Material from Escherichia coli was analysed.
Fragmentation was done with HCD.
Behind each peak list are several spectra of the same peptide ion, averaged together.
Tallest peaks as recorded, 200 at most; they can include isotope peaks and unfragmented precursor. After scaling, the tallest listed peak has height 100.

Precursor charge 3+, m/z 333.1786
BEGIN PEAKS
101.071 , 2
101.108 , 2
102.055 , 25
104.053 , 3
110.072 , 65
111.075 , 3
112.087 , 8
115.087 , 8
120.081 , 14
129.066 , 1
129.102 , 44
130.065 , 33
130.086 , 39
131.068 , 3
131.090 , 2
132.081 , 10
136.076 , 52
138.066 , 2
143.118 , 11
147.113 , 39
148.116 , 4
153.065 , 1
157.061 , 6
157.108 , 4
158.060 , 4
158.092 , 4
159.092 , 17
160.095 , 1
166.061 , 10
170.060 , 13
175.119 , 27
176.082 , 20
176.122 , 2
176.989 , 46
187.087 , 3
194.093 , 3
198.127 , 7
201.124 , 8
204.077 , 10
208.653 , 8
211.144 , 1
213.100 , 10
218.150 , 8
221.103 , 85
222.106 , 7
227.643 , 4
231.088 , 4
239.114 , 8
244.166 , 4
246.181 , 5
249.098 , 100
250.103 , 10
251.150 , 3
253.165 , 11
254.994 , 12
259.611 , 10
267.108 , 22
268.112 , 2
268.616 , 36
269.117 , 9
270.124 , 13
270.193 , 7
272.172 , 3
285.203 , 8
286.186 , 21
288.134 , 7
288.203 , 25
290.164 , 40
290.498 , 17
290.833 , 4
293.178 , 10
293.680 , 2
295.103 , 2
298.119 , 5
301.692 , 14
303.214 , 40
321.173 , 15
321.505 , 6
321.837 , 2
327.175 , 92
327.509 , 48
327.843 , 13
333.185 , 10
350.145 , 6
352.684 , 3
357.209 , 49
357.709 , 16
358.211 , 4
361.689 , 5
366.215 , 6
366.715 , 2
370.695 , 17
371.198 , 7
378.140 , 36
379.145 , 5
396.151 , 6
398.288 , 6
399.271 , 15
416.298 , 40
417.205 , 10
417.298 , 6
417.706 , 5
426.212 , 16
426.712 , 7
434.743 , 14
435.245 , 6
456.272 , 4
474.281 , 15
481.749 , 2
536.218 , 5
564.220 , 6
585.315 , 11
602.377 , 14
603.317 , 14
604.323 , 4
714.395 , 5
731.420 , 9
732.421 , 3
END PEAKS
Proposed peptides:
#1 EHEWLRK | very high, 99%
Mods: none; Matched intensity: 60%; Bonds covered: 6 of 6; From protein: Glycine cleavage system H protein (gcvH, P0A6T9); Species: Escherichia coli; Residues the ladder does not order: none
Assignments:
- 101.108: K immonium
- 102.055: a1
- 110.072: H immonium
- 111.075: H immonium M+1
- 112.087: R-17 immonium
- 129.102: y1-18
- 130.086: y1-17
- 131.090: y1-17 M+1
- 147.113: y1
- 148.116: y1 M+1
- 159.092: W immonium
- 160.095: W immonium M+1
- 208.653: y3^2+
- 239.114: a2
- 249.098: b2-18
- 250.103: b2-18 M+1
- 267.108: b2
- 268.112: b2 M+1
- 270.193: internal LR
- 285.203: y2-18
- 286.186: y2-17
- 290.164: y6^3+
- 290.498: y6^3+ M+1
- 290.833: y6^3+ M+2
- 293.178: y4-17^2+
- 293.680: y4-17^2+ M+1
- 301.692: y4^2+
- 303.214: y2
- 327.175: prec-18^3+
- 327.509: prec-18^3+ M+1
- 327.843: prec-18^3+ M+2
- 357.209: y5-18^2+
- 357.709: y5-18^2+ M+1
- 358.211: y5-18^2+ M+2
- 366.215: y5^2+
- 366.715: y5^2+ M+1
- 378.140: b3-18
- 379.145: b3-18 M+1
- 396.151: b3
- 398.288: y3-18
- 399.271: y3-17
- 416.298: y3
- 417.205: b6-18^2+
- 417.298: y3 M+1
- 417.706: b6-18^2+ M+1
- 426.212: b6^2+
- 426.712: b6^2+ M+1
- 434.743: y6^2+
- 435.245: y6^2+ M+1
- 456.272: internal WLR
- 564.220: b4-18
- 585.315: internal EWLR
- 602.377: y4
- 714.395: y5-17
- 731.420: y5
- 732.421: y5 M+1